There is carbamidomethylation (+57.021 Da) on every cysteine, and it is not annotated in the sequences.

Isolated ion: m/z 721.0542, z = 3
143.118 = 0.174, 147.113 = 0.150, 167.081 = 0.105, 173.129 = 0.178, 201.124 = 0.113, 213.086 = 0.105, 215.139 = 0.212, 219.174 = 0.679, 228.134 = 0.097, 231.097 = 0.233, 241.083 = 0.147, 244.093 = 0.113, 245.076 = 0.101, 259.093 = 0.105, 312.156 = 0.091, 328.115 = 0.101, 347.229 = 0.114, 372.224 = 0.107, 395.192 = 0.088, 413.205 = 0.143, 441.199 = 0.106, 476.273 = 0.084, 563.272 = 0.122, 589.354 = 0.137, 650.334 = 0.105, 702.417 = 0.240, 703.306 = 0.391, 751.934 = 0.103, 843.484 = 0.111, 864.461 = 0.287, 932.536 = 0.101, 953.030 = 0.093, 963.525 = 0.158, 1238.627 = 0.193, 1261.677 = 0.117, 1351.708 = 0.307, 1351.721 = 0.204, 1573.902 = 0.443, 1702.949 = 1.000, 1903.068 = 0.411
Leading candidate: EESVE(me)AVK(me)SLETEILESLK
Confidence: about even
Next best: none
Matched peaks:
143.118 = 0.174 [?], 147.113 = 0.150 [y1], 167.081 = 0.105 [?], 173.129 = 0.178 [?], 201.124 = 0.113 [?], 213.086 = 0.105 [?], 215.139 = 0.212 [?], 219.174 = 0.679 [?], 228.134 = 0.097 [?], 231.097 = 0.233 [a2], 241.083 = 0.147 [b2-H2O], 244.093 = 0.113 [?], 245.076 = 0.101 [?], 259.093 = 0.105 [b2], 312.156 = 0.091 [?], 328.115 = 0.101 [b3-H2O], 347.229 = 0.114 [y3], 372.224 = 0.107 [?], 395.192 = 0.088 [?], 413.205 = 0.143 [?], 441.199 = 0.106 [?], 476.273 = 0.084 [y4], 563.272 = 0.122 [?], 589.354 = 0.137 [y5], 650.334 = 0.105 [?], 702.417 = 0.240 [y12 2+], 703.306 = 0.391 [?], 751.934 = 0.103 [y13 2+], 843.484 = 0.111 [?], 864.461 = 0.287 [?], 932.536 = 0.101 [y8], 953.030 = 0.093 [?], 963.525 = 0.158 [?], 1238.627 = 0.193 [?], 1261.677 = 0.117 [y11], 1351.708 = 0.307 [?], 1351.721 = 0.204 [?], 1573.902 = 0.443 [y14], 1702.949 = 1.000 [?], 1903.068 = 0.411 [y17]

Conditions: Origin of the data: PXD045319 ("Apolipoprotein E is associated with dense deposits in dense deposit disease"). The biological material was derived from Homo sapiens. Conditions of this sample: material: laser-microdissected glomeruli (FFPE kidney biopsy); clinical group: C3 glomerulonephritis. Proteolysis was carried out with trypsin.